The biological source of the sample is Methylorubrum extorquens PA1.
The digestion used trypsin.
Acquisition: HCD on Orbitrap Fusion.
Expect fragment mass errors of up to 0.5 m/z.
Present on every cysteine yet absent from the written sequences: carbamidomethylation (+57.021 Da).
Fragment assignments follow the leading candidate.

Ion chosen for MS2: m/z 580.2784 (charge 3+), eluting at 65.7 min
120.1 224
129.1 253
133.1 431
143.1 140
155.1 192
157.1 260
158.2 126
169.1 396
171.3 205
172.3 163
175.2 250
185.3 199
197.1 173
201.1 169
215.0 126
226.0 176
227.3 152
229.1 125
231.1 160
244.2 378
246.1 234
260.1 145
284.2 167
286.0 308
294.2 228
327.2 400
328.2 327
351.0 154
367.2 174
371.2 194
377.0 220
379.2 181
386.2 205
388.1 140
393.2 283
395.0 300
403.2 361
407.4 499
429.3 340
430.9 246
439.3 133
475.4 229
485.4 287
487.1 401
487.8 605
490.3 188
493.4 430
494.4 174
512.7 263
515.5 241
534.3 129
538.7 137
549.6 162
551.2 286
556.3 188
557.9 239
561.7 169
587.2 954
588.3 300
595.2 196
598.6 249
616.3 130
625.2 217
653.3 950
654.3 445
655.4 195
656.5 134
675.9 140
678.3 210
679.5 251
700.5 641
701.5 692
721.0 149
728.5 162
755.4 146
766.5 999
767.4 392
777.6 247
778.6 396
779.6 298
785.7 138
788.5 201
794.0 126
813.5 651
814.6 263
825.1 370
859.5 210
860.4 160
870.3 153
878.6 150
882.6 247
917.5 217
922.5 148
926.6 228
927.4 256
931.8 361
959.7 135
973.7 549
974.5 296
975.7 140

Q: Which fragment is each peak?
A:
mz,ion
175.2,y1
379.2,y3
493.4,y4
653.3,y5
766.5,y6
926.6,y7
587.2,b5
700.5,b6
813.5,b7
407.4,b7(2+)
973.7,b8
487.1,b8(2+)
120.1,imm F
494.4,y4 iso1
588.3,b5 iso1
654.3,y5 iso1
767.4,y6 iso1
814.6,b7 iso1

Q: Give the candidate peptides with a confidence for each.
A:
#1 SMRPDILCICNFGR (secure)

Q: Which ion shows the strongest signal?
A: Identity of m/z 766.5: y6 - the last 6 residues (ICNFGR), charge 1+.